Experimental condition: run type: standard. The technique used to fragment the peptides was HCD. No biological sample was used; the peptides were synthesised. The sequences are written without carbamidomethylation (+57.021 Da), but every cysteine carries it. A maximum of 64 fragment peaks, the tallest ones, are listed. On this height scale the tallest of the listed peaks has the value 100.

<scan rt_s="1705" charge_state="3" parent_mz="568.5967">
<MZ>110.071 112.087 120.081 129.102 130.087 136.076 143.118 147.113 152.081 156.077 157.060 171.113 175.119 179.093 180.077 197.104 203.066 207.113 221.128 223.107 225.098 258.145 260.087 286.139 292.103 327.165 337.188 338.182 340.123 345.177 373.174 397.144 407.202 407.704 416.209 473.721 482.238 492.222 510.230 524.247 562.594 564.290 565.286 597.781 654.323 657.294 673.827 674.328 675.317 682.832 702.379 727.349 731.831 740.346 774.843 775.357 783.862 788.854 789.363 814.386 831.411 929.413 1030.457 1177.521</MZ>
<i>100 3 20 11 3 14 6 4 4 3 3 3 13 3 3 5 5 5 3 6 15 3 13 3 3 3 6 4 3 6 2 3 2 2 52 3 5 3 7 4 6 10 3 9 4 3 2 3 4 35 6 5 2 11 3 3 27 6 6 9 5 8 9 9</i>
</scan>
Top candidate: HSDGIFTDSYSRYR
Match confidence: 99%
Next best: none found
PTMs: none
Monoisotopic mass: 1702.7699 Da
Error: -1.0 ppm
Matched intensity: 82%
Order not fixed by the main ion series: S9-R12
Matched peaks: 110.071 -> imm(H); 112.087 -> imm(R-NH3); 120.081 -> imm(F); 136.076 -> imm(Y); 143.118 -> int(GI-CO); 171.113 -> int(GI); 175.119 -> y1; 197.104 -> a2; 203.066 -> int(SD); 225.098 -> b2; 260.087 -> int(SDG); 286.139 -> int(DGI); 338.182 -> y2; 340.123 -> b3; 373.174 -> int(SDGI); 397.144 -> b4; 407.202 -> y6-H2O(2+); 416.209 -> y6(2+); 473.721 -> y7(2+); 482.238 -> a5; 492.222 -> b5-H2O; 510.230 -> b5; 524.247 -> y8(2+); 562.594 -> p-H2O(3+); 564.290 -> y4-NH3; 597.781 -> y9(2+); 654.323 -> y10(2+); 657.294 -> b6; 673.827 -> y11-H2O(2+); 674.328 -> y11-H2O(2+) iso1; 682.832 -> y11(2+); 727.349 -> y5-NH3; 731.831 -> y12-NH3(2+); 740.346 -> y12(2+); 783.862 -> y13(2+); 814.386 -> y6-NH3; 831.411 -> y6; 929.413 -> y7-NH3; 1030.457 -> y8-NH3; 1177.521 -> y9-NH3